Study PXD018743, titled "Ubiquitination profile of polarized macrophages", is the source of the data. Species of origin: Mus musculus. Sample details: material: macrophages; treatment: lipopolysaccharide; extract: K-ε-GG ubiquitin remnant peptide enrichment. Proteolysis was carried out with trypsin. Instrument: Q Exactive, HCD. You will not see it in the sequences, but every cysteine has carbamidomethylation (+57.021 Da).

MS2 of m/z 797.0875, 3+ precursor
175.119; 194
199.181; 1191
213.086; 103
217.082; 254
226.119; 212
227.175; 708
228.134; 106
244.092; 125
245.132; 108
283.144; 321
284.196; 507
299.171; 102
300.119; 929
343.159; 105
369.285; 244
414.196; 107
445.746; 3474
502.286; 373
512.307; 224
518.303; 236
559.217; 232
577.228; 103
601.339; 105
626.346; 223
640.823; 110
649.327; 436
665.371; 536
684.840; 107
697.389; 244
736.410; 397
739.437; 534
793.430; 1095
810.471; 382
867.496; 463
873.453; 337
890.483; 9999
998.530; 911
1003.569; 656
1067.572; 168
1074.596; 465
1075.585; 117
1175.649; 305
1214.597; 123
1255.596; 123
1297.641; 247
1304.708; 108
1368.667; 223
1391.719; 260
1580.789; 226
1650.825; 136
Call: IIGLDQVAGMSETALPGAFK(+114.04)TR
Match confidence: secure
Next best: nothing close
Modified residues: a diglycine remnant of ubiquitin on K20
Elemental formula: C104H173N29O33S
Protein match: Myosin-9 (Myh9, Q8VDD5)
Residues: 618-639
Measured neutral mass: 2388.241 Da
Order not shown by the fragments: L4-D5, Q6-V7, S11-E12, K20-T21
Fragment annotation: 175.119 = y1, 518.303 = y3, 665.371 = y4, 736.410 = y5, 793.430 = y6, 890.483 = y7, 445.746 = y7^2, 1003.569 = y8, 502.286 = y8^2, 1074.596 = y9, 1175.649 = y10, 1391.719 = y12, 1650.825 = y15, 227.175 = b2, 284.196 = b3, 512.307 = b5, 739.437 = b7, 810.471 = b8, 867.496 = b9, 998.530 = b10, 1214.597 = b12, 873.453 = y7-NH3, 1297.641 = b13-H2O, 1368.667 = b14-H2O, 199.181 = a2, 217.082 = int SE, 226.119 = int PGA, 228.134 = int QV, 244.092 = int DQ, 299.171 = int QVA, 343.159 = int DQV, 414.196 = int GLDQ